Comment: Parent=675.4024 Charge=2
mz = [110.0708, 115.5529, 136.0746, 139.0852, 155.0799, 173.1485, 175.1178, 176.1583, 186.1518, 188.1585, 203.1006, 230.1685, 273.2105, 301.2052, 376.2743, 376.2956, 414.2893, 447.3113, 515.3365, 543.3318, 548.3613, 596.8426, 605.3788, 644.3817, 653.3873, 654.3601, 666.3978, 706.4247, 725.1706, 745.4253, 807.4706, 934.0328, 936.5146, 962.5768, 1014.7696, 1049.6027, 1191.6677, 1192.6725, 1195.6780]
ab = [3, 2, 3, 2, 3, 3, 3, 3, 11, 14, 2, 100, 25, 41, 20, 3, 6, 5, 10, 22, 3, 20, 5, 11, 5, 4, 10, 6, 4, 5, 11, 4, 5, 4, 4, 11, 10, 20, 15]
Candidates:
- (+229.16)-ALQ(+0.98)TTGTAK(+229.16) (prob. 99%)
Modifications: a TMT 6/10/11-plex tag on the N-terminus, deamidation on Q3 and a TMT 6/10/11-plex tag on K9; Theoretical neutral mass: 1348.7968 Da; Precursor mass error: -4.8 ppm; Backbone bonds with an ion: 8 of 8; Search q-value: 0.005; Measured neutral mass: 1348.790 Da
Annotation:
mz,ion
203.1006,int. TT
230.1685,intact tag
273.2105,a1
301.2052,b1
376.2743,y1
414.2893,b2
447.3113,y2
515.3365,a3
543.3318,b3
548.3613,y3
605.3788,y4
644.3817,b4
666.3978,precursor-H2O²⁺
706.4247,y5
745.4253,b5
807.4706,y6
936.5146,y7
1049.6027,y8

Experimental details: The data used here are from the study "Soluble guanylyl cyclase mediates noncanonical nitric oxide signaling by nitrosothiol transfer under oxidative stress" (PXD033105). The study's record names Mus musculus and Rattus norvegicus. The study asks how soluble guanylyl cyclase (GC1) alpha subunit transfers nitrosothiols to other proteins (transnitrosation) under oxidative stress, including to oxidized thioredoxin 1 and RhoA. Cysteine S-nitrosation targets were identified by TMT-labelled quantitative proteomics with biotin-switch enrichment of modified peptides. Digestion enzyme: trypsin. Measurements were performed with Q Exactive HF as the instrument.